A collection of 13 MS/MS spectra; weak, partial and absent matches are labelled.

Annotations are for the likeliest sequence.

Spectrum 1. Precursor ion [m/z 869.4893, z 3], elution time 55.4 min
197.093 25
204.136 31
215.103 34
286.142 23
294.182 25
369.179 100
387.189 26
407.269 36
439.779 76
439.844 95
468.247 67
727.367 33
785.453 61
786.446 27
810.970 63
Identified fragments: y2+ +GK at 204.136, y6++ at 294.182, y8+ +PT at 785.453, y16++ at 810.970, b2+ +[+42.0106]-TA at 215.103, b3+ +A at 286.142, b4+ +T at 387.189, b2-H2O+ at 197.093, b4-H2O+ at 369.179, b5-H2O+ at 468.247, b8-H2O+ at 727.367, internal PPVL at 407.269
Call: [+42.0106]-TAATVTSALQPPVLSLTQPTQVGVGK (prob. 40%)

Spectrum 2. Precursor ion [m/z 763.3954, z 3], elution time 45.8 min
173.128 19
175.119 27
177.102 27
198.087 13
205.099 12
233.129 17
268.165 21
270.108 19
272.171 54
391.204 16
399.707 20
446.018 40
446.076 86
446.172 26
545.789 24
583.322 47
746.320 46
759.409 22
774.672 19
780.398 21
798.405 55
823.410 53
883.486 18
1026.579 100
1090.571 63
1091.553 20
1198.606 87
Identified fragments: y1+ +R at 175.119, y2+ +P at 272.171, y6+ at 823.410, y9+ +PGL at 1090.571, y9++ at 545.789, b5+ at 583.322, b7+ +QS at 798.405, b7++ at 399.707, b11+ at 1198.606, y6-CH4SO+ at 759.409, y9-CH4SO+ at 1026.579, b7-H2O+ at 780.398, internal PGL at 268.165, internal DPG at 270.108
Call: [+42.0106]-RAEALQSIATDPGLYQM[+15.9949]LPR (prob. 35%)

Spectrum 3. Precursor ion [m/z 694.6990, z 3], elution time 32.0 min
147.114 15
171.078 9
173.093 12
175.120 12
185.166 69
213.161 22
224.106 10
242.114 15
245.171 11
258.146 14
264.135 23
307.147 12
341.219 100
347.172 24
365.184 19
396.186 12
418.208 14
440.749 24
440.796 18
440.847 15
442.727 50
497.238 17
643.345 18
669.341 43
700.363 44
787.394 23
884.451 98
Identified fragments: y1+ +K at 147.114, y6+ at 643.345, y7+ +G at 700.363, y8+ +S at 787.394, y9+ +P at 884.451, y9++ at 442.727, y14++ at 669.341, b2+ +LV at 213.161, y2-NH3+ at 258.146, a2+ at 185.166, internal TA at 173.093, internal PSG-H2O at 224.106, internal PSG at 242.114, internal PSGPG at 396.186, internal PGS[+27.9949]VQ at 497.238
Call: LVSTATTAPPSTAPSGPGS[+27.9949]VQK (prob. 35%)

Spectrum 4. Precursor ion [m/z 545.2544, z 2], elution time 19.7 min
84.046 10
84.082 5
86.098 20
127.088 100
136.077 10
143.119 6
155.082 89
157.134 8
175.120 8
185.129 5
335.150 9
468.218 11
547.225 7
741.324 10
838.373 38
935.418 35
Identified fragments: y1+ +R at 175.120, y8+ at 838.373, y9++ +P at 468.218, b2+ +GP at 155.082, b8+ at 741.324, a2+ at 127.088, immonium Y at 136.077
Call: GPPPS[+27.9949]YGGSSR (prob. 20%) / GPPPSYGGS[+27.9949]SR (prob. 10%) / GPPPSYGGSS[+27.9949]R (prob. 10%)
Too few site-determining ions to place the modification firmly.

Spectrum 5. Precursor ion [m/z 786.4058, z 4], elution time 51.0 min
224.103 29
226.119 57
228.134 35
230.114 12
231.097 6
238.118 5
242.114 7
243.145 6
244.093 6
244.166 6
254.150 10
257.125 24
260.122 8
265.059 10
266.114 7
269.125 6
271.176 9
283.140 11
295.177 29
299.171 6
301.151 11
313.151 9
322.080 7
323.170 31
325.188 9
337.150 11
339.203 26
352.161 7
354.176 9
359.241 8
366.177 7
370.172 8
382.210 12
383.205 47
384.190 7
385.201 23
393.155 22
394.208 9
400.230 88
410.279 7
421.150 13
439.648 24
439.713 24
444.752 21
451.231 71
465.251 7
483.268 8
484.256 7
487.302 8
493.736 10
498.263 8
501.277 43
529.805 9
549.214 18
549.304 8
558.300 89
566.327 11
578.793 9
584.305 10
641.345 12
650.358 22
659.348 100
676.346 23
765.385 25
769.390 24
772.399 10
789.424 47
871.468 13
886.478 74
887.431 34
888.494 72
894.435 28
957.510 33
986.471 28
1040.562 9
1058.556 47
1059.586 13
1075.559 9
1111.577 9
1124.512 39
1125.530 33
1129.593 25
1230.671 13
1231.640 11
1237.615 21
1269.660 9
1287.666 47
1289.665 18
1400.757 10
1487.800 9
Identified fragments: y3+ +PQR at 400.230, y4+ +T at 501.277, y5+ +G at 558.300, y6+ +T at 659.348, y7++ +Q at 394.208, y8+ +V at 886.478, y9+ +A at 957.510, y10+ +T at 1058.556, y11+ +A at 1129.593, y13+ +GT at 1287.666, y14+ +L at 1400.757, y15+ +S at 1487.800, b2+ +S[+79.9663]P at 265.059, b3+ +G at 322.080, b4+ +V at 421.150, b5+ +Q at 549.214, b9+ at 986.471, y3-NH3+ at 383.205, y4-H2O+ at 483.268, y4-NH3+ at 484.256, y6-H2O+ at 641.345, y7-H2O+ at 769.390, y7-H2O++ at 385.201, y10-H2O+ at 1040.562, y11-H2O+ at 1111.577, y13-H2O+ at 1269.660, b3-H3PO4+ at 224.103, b4-H3PO4+ at 323.170, b5-H3PO4+ at 451.231, b7-H3PO4+ at 676.346, b8-H3PO4+ at 789.424, b9-H3PO4+ at 888.494, a4+ at 393.155, internal QP at 226.119, internal VQ at 228.134, internal QT at 230.114, internal TAS-H2O at 242.114, internal PGV at 254.150, internal GGAA at 257.125, internal TAS at 260.122, internal AQT-H2O at 283.140, internal AVQ at 299.171, internal AQT at 301.151, internal VQP at 325.188, internal PQL at 339.203, internal QPQ at 354.176, internal PGVQ at 382.210, internal GTPQ at 384.190
Call: S[+79.9663]PGVQPQLVLGGAAQTASLGTATAVQTGTPQR (prob. 95%)
Modified residues: phosphorylation on S1 | Formula: C130H221N40O48P | Bond coverage: 17 of 31

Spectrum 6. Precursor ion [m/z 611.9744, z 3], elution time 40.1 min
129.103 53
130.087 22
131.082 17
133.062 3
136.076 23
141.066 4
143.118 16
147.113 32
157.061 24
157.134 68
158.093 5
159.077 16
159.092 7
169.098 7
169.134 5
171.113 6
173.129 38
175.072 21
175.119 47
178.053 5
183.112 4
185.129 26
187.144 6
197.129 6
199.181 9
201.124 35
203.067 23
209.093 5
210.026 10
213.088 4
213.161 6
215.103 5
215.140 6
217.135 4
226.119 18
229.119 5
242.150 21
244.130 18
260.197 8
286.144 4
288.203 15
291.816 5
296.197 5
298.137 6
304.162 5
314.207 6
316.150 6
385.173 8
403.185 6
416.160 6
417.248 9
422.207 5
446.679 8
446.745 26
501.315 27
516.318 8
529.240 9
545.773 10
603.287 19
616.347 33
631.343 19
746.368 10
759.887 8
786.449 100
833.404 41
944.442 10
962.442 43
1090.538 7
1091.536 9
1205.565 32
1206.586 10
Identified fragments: y1+ +R at 175.119, y2+ +E at 304.162, y3+ +L at 417.248, y4+ +V at 516.318, y5+ +D at 631.343, y6+ +D at 746.368, y7+ +S at 833.404, y8+ +E at 962.442, y9+ +K at 1090.538, y9++ at 545.773, y10+ +D at 1205.565, y10++ at 603.287, y13++ +SLI at 759.887, b2+ +SD at 203.067, b3+ +L at 316.150, b4+ +S at 403.185, y1-NH3+ at 158.093, y8-H2O+ at 944.442, b3-H2O+ at 298.137, b4-H2O+ at 385.173, a2+ at 175.072, internal LSL-H2O at 296.197, internal LSL at 314.207
Call: SDLSLIDKESDDVLER (prob. 99%)
Modified residues: none | Formula: C76H128N20O32 | Bond coverage: 13 of 15 | Cleavage: one end was not made by the enzyme

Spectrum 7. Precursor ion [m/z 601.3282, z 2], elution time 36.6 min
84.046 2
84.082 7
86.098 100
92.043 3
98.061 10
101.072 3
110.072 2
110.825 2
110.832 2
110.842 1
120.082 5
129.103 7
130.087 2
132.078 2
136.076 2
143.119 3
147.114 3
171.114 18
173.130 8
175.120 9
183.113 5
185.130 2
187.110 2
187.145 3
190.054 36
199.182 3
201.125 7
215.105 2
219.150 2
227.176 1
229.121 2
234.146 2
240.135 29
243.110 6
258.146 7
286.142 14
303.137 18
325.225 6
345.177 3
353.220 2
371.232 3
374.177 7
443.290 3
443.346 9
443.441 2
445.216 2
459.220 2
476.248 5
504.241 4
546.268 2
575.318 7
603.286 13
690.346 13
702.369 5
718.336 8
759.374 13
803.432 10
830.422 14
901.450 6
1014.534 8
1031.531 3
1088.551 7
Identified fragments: none
Call: no reliable match

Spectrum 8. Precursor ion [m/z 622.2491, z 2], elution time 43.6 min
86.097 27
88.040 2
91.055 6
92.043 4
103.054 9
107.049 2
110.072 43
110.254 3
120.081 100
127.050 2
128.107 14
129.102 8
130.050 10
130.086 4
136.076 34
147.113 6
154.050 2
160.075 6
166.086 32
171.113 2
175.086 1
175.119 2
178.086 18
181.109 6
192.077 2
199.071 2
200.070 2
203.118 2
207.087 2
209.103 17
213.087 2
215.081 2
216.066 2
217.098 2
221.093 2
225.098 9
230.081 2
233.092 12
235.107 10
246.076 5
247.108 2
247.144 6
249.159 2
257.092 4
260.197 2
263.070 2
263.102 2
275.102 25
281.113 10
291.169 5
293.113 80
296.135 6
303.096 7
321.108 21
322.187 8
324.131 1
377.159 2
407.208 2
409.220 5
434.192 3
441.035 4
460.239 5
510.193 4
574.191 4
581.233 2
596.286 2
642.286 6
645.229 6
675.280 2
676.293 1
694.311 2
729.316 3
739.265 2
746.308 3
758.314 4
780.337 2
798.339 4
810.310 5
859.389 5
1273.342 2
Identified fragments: y1+ +F at 166.086, y2+ +D at 281.113, y6+ at 739.265, y7+ +A at 810.310, b2+ +[+42.0106]-DY at 321.108, b3+ +L at 434.192, b5+ +AH at 642.286, b6+ +S at 729.316, y2-H2O+ at 263.102, y7-CH4SO+ at 746.308, y8-CH4SO+ at 859.389, b2-H2O+ at 303.096, b7-H2O+ at 798.339, a1+ at 130.050, a2+ at 293.113, internal AH-CO at 181.109, internal HS-H2O at 207.087, internal AH at 209.103, internal HS at 225.098, internal M[+15.9949]D at 263.070, internal AHS at 296.135, internal LAH at 322.187, internal LAHS at 409.220, immonium L/I at 86.097, immonium D at 88.040, immonium H at 110.072, immonium F at 120.081, immonium Y at 136.076
Call: [+42.0106]-DYLAHSSM[+15.9949]DF (prob. 85%)
Modified residues: acetylation on the N-terminus and oxidation on M8 | Formula: C54H74N12O20S | Bond coverage: 7 of 9

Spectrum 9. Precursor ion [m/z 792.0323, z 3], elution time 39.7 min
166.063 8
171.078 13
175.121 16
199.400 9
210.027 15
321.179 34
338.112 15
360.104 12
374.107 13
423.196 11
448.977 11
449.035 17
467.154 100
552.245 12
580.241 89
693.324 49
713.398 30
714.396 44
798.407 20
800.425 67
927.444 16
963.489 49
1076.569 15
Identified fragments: y3+ +SSK at 321.179, y7+ at 798.407, y8+ +E at 927.444, b1+ +[+27.9949]-H at 166.063, b3+ +GD at 338.112, b4+ +E at 467.154, b5+ +I at 580.241, b6+ +I at 693.324, a5+ at 552.245
Call: [+27.9949]-HGDEIITSTTSNYETQTFSSK (prob. 40%)

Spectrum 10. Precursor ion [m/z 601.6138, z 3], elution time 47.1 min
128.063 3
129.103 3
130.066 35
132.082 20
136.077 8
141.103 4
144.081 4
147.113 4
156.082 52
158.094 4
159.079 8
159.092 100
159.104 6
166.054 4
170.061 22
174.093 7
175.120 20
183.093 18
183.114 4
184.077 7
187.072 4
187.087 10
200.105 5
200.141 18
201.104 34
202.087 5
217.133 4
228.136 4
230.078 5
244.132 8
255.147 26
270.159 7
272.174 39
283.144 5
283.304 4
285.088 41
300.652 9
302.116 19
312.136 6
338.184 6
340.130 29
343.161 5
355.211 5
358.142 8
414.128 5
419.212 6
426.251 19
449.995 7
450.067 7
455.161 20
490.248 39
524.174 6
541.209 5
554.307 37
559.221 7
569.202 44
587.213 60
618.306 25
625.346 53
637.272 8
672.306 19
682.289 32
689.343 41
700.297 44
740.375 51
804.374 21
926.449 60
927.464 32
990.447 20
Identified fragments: y1+ +R at 175.120, y2+ +P at 272.174, y3+ +M[+15.9949] at 419.212, y4+ +A at 490.248, y5+ +Q at 618.306, y6+ +A at 689.343, y7+ +D at 804.374, y8+ +W at 990.447, b2+ +[+42.0106]-WE at 358.142, b4+ +DN at 587.213, b5+ +I at 700.297, y1-NH3+ at 158.094, y2-NH3+ at 255.147, y3-CH4SO+ at 355.211, y4-CH4SO+ at 426.251, y5-CH4SO+ at 554.307, y6-CH4SO+ at 625.346, y7-CH4SO+ at 740.375, y8-CH4SO+ at 926.449, b2-H2O+ at 340.130, b3-H2O+ at 455.161, b4-H2O+ at 569.202, b5-H2O+ at 682.289, a1+ at 201.104, a4+ at 559.221, a5+ at 672.306, internal DA at 187.072, internal AQ at 200.105, internal NI-CO at 200.141, internal NI at 228.136, internal DN at 230.078, internal WD at 302.116, internal DNI at 343.161, immonium W at 159.092
Call: [+42.0106]-WEDNIIWDAQAM[+15.9949]PR (prob. 85%)
Modified residues: acetylation on the N-terminus and oxidation on M12 | Formula: C80H115N21O25S | Bond coverage: 11 of 13

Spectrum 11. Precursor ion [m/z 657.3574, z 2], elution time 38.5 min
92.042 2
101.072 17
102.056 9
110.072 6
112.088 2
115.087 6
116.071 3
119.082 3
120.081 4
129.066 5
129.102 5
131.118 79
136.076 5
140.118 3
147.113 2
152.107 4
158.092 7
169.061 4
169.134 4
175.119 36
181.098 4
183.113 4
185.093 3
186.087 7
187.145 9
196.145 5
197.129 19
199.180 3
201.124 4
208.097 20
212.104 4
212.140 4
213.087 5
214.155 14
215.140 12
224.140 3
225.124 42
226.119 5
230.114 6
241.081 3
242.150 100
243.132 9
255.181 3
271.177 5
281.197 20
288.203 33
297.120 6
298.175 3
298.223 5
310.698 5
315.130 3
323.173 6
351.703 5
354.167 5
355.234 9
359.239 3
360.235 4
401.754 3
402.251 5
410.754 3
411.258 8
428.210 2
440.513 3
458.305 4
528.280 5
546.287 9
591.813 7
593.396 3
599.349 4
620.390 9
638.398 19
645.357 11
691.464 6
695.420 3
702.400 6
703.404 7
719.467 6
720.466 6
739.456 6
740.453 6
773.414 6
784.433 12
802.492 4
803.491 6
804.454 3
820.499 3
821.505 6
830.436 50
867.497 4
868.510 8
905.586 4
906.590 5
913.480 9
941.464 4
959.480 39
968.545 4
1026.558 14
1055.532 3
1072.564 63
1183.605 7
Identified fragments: y1+ +R at 175.119, y2+ +L at 288.203, y4+ +T[+27.9949]E at 546.287, y5+ +V at 645.357, y6+ +Q at 773.414, y7+ +G at 830.436, y8+ +E at 959.480, y9+ +L at 1072.564, b2+ +LQ at 242.150, b3+ +L at 355.234, y1-NH3+ at 158.092, y2-NH3+ at 271.177, y4-H2O+ at 528.280, y8-H2O+ at 941.464, y9-NH3+ at 1055.532, y10-NH3+ at 1183.605, y10-H2O++ at 591.813, b2-H2O+ at 224.140, b2-NH3+ at 225.124, a2+ at 214.155, internal GQ at 186.087, internal LE-CO at 215.140, internal LE at 243.132, internal EGQ-H2O at 297.120, internal EGQ at 315.130, immonium Q at 101.072, immonium E at 102.056, immonium R-NH3 at 112.088
Call: LQLEGQVT[+27.9949]ELR (prob. 85%)
Modified residues: formylation on T8 | Formula: C56H96N16O20 | Bond coverage: 8 of 10

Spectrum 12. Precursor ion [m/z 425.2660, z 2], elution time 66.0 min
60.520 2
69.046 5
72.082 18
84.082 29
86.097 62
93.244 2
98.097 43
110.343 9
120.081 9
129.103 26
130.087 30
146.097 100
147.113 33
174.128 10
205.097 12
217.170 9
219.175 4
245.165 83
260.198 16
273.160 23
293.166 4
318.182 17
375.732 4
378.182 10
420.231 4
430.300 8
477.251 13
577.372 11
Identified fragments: y1+ +K at 147.113, y2+ +L at 260.198, y4+ +GL at 430.300, y5+ +F at 577.372, b2+ +[+26.0157]-VF at 273.160, b3+ +F at 420.231, b4+ +G at 477.251, y1-H2O+ at 129.103, y1-NH3+ at 130.087, a1+ at 98.097, a2+ at 245.165, internal FG at 205.097, internal FGL at 318.182, immonium V at 72.082, immonium K-NH3 at 84.082, immonium L/I at 86.097, immonium F at 120.081
Call: [+26.0157]-VFFGLLK (prob. 90%)
Modified residues: an acetaldehyde adduct on the N-terminus | Bond coverage: 5 of 6

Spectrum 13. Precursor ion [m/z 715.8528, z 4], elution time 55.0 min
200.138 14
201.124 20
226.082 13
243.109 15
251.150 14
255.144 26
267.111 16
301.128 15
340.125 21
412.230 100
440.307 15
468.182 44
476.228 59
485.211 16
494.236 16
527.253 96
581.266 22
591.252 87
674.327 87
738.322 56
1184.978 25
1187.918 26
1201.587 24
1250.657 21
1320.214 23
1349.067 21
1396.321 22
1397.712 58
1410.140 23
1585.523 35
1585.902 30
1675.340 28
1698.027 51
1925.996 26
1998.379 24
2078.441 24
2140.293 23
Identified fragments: y4+ at 476.228, y5+ +D at 591.252, y6+ +F at 738.322, b2+ +QN at 243.109, b4+ +NQ at 485.211, y2-NH3+ at 255.144, y4-CH4SO+ at 412.230, y5-CH4SO+ at 527.253, y6-CH4SO+ at 674.327, b2-NH3+ at 226.082, b3-NH3+ at 340.125, b4-NH3+ at 468.182, b5-NH3+ at 581.266, internal VQEH at 494.236
Call: QNNQIWNIVQEHLYIDIFDGM[+15.9949]PR via the M+1 peak (prob. 50%) / QNNQIWN[+0.9840]IVQEHLYIDIFDGM[+15.9949]PR (prob. 5%)
The extra dalton could be deamidation or an isotope peak.

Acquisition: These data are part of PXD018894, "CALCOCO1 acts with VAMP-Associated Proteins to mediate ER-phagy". This sample is of Homo sapiens origin. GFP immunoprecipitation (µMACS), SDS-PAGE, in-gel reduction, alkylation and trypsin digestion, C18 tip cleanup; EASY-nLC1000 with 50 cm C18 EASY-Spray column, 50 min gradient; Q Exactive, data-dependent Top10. Sample details: strain: Flp-In T-REx HEK293; material: cell lysate; genotype: stable expression of EGFP-CALCOCO1; treatment: bait: EGFP-CALCOCO1; extract: GFP immunoprecipitate. The proteins underwent trypsin digestion. Setup: Q Exactive, HCD.